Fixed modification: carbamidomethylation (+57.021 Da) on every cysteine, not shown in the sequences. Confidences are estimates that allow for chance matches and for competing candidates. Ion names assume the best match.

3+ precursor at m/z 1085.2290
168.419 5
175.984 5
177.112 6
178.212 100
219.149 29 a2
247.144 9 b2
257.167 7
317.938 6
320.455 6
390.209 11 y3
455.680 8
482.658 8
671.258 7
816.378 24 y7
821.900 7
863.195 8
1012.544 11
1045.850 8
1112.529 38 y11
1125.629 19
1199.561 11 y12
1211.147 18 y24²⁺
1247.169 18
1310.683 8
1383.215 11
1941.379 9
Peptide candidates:
- FVDQGSQAGDLLGIALLIDKSPGAAPVDDSQR (0.60)

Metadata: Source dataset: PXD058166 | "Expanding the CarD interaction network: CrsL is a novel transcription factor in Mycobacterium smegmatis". Material from Mycolicibacterium smegmatis was analysed. Conditions of this sample: material: cells; genotype: ApeB-FLAG; treatment: anhydrotetracycline induction; dose: 10 ng/mL anhydrotetracycline; time: stationary phase (24 h); medium: Middlebrook 7H9 with 0.2% glycerol and 0.05% Tween 80; extract: anti-FLAG immunoprecipitation eluate. enzyme=trypsin. Acquisition details: instrument Orbitrap Fusion Lumos, fragmentation HCD.